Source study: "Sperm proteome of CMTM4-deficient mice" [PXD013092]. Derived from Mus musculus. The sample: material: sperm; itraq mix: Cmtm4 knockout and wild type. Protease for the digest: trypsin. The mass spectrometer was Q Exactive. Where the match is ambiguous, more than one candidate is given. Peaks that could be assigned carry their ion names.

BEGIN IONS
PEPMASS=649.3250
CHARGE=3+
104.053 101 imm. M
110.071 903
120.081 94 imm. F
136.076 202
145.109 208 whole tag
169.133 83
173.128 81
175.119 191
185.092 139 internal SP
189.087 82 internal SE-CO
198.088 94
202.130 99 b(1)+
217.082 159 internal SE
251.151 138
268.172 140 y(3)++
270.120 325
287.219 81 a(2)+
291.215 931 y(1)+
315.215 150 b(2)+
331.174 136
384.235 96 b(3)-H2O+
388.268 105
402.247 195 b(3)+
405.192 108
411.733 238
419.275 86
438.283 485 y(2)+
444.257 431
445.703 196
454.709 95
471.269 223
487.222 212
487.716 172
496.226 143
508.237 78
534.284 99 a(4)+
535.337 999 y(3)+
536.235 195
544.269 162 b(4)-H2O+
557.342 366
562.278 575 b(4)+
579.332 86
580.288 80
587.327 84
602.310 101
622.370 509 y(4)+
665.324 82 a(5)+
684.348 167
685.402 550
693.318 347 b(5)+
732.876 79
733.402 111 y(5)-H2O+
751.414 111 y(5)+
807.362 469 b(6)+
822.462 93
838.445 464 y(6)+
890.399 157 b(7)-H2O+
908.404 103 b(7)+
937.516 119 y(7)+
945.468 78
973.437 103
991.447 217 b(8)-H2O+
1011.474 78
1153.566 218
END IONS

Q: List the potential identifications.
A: [iTRAQ4plex]-GISC[Carbamidomethyl]MNTTVSESPFK[iTRAQ4plex], probability 0.99

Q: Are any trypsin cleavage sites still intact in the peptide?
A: No missed sites.

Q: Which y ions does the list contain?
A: y1, y2, y3, y4, y5, y6 and y7.

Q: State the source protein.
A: Inorganic pyrophosphatase (Ppa1, Q9D819), residues 239 to 253.